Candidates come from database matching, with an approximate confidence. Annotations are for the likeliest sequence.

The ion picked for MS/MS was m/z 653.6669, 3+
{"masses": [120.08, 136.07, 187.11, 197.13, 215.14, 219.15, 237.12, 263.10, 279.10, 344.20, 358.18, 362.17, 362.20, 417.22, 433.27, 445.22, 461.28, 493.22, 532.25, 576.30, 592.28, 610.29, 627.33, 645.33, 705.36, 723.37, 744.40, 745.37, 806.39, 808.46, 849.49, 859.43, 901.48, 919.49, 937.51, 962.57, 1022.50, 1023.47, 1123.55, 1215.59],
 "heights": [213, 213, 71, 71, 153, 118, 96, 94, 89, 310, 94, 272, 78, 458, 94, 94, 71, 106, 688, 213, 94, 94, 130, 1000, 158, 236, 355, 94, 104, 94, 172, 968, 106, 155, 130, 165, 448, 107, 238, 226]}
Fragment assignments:
y3+: 417.22
y4+: 532.25
y5+: 645.33
y6+: 744.40
y7+: 859.43
y8+: 1022.50
y9+: 1123.55
b2+: 215.14
b3+: 362.20
b4+: 461.28
b5+: 576.30
b6+: 723.37
b8+: 937.51
b10+: 1215.59
y5-H2O+: 627.33
b2-H2O+: 197.13
b3-H2O+: 344.20
b6-H2O+: 705.36
b8-H2O+: 919.49
int. DF: 263.10
int. YD: 279.10
imm F: 120.08
imm Y: 136.07
First choice: LTFVDFLTYDVLDQNR
Chance of being right: 0.99
Also possible: none found
Mods: none
Molecular formula: C90H135N21O28
Calculated monoisotopic mass: 1957.9785 Da
Error: +0.2 ppm
Intensity explained: 77%
Precursor neutral mass: 1957.979 Da

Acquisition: Species sampled: Sus scrofa domesticus. Conditions of this sample: material: spermatozoa. The proteins were cleaved with trypsin. Note that the instrument was TripleTOF 5600.